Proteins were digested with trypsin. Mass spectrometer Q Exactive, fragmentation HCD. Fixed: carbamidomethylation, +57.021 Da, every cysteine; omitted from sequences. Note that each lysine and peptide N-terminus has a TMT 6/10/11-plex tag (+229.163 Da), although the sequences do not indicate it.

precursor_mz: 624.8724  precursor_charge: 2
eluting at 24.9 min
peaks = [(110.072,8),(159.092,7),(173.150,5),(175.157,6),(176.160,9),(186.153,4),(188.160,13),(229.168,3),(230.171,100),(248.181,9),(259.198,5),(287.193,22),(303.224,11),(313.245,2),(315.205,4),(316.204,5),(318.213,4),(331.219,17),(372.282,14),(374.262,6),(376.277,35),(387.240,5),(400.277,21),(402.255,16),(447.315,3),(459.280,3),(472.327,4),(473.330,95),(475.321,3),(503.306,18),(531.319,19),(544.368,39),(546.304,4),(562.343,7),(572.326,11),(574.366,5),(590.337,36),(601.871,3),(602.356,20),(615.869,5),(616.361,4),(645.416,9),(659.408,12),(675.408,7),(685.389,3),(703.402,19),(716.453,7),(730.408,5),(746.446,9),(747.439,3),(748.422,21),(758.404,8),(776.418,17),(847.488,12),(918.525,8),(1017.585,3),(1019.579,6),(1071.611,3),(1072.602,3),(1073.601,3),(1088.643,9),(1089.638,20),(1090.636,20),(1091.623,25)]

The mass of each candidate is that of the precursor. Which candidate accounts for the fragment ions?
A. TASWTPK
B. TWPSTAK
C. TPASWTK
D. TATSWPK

D - TATSWPK.

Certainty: 99%
What each peak is: 159.09 is immonium W | 230.17 is tag ion | 303.22 is a1 | 331.22 is b1 | 374.26 is a2 | 376.28 is y1 | 402.26 is b2 | 473.33 is y2 | 503.31 is b3 | 562.34 is a4 | 572.33 is b4-H2O | 590.34 is b4 | 615.87 is p-H2O²⁺ | 616.36 is p-NH3²⁺ | 659.41 is y3 | 746.45 is y4 | 748.42 is a5 | 758.40 is b5-H2O | 776.42 is b5 | 847.49 is y5 | 918.53 is y6
Another precursor seems to contribute: GLMATPAK, charge 2, m/z 623.89; its peaks: 400.28 is b2 | 447.32 is y2 | 531.32 is b3 | 544.37 is y3 | 602.36 is b4 | 645.42 is y4 | 703.40 is b5 | 716.45 is y5